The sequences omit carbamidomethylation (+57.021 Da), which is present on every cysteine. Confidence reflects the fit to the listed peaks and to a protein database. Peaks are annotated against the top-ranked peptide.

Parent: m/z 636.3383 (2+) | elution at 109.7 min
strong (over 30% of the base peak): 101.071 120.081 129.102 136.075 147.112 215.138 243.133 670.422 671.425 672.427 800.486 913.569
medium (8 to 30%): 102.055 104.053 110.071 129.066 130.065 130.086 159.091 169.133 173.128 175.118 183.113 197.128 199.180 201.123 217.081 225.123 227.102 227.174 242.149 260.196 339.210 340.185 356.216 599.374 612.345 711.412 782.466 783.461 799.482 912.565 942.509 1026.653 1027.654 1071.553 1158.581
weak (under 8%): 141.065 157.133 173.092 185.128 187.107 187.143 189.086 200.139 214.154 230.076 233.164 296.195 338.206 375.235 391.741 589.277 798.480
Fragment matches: 147.11 y1 +K; 260.20 y2 +L; 599.37 y5 +PEI; 942.51 y8 +DDL; 1071.55 y9 +E; 1158.58 y10 +S; 201.12 b2 +LS; 129.10 y1-18; 130.09 y1-17; 183.11 b2-18; 173.13 a2; 102.06 imm. E
Best hit: LSEDDLPEILK (prob. 90%)
Mods: none | Calculated mass: 1270.6656 Da | Precursor mass error: -2.8 ppm | Backbone bonds with an ion: 6 of 10 | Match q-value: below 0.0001 | From protein: SH3-domain binding protein 1 (sh3bp1, A0A671UQA9) | Neutral mass: 1270.662 Da | Order not shown by the fragments: D4-L6, P7-I9

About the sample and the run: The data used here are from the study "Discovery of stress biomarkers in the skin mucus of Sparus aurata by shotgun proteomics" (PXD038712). The sample comes from Sparus aurata. Protease: trypsin. The mass spectrometer was Q Exactive.